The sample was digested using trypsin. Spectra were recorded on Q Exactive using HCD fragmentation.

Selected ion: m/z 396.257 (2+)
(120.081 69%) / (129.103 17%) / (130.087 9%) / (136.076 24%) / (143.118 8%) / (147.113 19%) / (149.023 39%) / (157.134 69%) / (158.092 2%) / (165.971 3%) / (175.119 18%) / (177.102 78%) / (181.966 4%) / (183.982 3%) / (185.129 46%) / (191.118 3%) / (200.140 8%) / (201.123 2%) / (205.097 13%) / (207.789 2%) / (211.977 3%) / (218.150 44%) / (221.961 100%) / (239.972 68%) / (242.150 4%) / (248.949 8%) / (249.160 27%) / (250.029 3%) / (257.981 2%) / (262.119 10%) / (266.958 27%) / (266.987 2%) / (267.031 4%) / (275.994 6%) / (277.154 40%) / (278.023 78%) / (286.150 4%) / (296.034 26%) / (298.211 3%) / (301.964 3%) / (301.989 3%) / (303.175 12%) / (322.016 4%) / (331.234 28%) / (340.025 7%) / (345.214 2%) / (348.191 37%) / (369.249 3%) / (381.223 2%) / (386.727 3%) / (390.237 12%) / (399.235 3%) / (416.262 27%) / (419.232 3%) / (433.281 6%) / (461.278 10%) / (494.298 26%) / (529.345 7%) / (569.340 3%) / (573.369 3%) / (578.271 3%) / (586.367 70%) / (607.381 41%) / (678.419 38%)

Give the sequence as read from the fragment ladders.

The precursor ion (m/z 396.257, charge 2+) has a neutral mass of 790.499 Da.

y series, read from the C-terminus, beginning at water plus a proton (19.018):
y1 147.113: +128.095 = K
y2 218.150: +71.037 = A
y3 331.234: +113.084 = L/I
y4 494.298: +163.064 = Y
y5 607.381: +113.083 = L/I
y6 678.419: +71.038 = A
Subtract the last y ion from the whole peptide (MH+): 113.09 = L/I

Starting from a proton (1.007), the b series reads from the N-terminus:
b2 185.129: +184.122 = a gap that could be A + L/I
b3 298.211: +113.082 = L/I
b4 461.278: +163.067 = Y
Last b ion to MH+ minus water: 312.22 = possibly R + R

Spectrum assigned to LALYIAK (calc. 790.495 Da). Telling L from I takes more than these masses.

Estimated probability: 99%
Peak labels:
ion	m/z
y1-H2O	129.103
y1-NH3	130.087
immonium Y	136.076
y1	147.113
a2	157.134
b2	185.129
y2-H2O	200.140
y2-NH3	201.123
y2	218.150
b3	298.211
y3	331.234
ALY internal	348.191
LYI internal	390.237
a4	433.281
b4	461.278
y4	494.298
y5	607.381
y6	678.419